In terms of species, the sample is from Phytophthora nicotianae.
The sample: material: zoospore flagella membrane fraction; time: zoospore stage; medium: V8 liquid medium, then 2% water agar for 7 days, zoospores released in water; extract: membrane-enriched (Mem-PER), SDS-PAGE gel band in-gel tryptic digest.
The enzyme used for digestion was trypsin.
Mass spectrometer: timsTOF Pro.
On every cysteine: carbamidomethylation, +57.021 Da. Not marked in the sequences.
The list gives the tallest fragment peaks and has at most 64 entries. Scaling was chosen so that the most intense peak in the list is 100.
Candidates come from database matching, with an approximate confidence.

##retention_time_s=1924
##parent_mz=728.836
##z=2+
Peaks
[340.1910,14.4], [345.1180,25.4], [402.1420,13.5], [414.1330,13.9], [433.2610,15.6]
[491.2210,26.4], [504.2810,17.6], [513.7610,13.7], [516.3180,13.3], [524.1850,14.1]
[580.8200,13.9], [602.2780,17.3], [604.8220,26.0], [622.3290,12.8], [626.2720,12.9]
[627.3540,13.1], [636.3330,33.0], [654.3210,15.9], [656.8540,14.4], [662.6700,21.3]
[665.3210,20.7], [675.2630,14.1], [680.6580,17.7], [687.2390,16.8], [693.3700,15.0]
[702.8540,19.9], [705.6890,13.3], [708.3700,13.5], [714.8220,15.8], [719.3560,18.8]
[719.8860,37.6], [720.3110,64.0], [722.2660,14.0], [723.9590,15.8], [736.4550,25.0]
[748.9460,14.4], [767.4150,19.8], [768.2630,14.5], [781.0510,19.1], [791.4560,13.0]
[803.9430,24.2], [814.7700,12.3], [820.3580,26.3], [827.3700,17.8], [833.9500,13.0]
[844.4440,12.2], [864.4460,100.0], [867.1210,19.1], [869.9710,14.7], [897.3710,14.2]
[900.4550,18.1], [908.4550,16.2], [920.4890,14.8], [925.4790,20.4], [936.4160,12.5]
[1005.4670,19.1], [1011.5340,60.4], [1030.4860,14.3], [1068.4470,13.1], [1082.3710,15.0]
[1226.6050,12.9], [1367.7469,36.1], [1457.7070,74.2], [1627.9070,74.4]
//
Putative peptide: DDNTFEVFVDQK 90%
Mods: none | Explained intensity: 20% | Stretches of unproven order: N3-T4, F8-K12
Interpreted peaks:
636.33 → y5
864.45 → y7 +EV
1011.53 → y8 +F
1226.61 → y10 +NT
722.27 → b6
720.31 → precursor-NH3++